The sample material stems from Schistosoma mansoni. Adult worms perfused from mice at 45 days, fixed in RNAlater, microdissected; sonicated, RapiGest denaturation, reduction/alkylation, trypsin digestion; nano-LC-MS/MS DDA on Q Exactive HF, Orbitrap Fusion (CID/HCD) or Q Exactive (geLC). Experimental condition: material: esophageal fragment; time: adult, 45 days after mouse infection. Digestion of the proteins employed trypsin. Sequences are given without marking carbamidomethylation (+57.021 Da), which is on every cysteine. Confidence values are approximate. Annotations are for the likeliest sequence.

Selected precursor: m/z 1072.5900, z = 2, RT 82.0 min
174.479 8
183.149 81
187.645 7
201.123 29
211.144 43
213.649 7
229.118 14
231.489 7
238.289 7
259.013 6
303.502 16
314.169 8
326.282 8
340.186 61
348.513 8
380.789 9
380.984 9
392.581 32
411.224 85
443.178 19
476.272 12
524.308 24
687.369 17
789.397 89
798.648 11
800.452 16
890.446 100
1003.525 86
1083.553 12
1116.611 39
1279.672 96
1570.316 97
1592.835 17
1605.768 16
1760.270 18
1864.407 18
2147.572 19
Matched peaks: 476.27 (y4) | 789.40 (y7 +PTD) | 890.45 (y8 +T) | 1003.53 (y9 +I) | 1116.61 (y10 +L) | 1279.67 (y11 +Y) | 1592.84 (y14 +EAI) | 229.12 (b2 +EV) | 201.12 (a2) | 183.15 (internal LP-CO) | 211.14 (internal LP) | 314.17 (internal IEA) | 340.19 (internal PIE) | 411.22 (internal PIEA) | 443.18 (internal PTDE) | 524.31 (internal PIEAI) | 687.37 (internal PIEAIY)
Suggested sequence: EVLPIEAIYLITPTDESLK
Certainty: 90%
PTMs: none
Elemental formula: C99H162N20O32
Calculated mass: 2143.1664 Da
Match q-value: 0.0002
Measured neutral mass: 2143.165 Da
Residues whose order the peaks leave open: E1-V2, L3-I5, E6-I8, P13-D15, E16-K19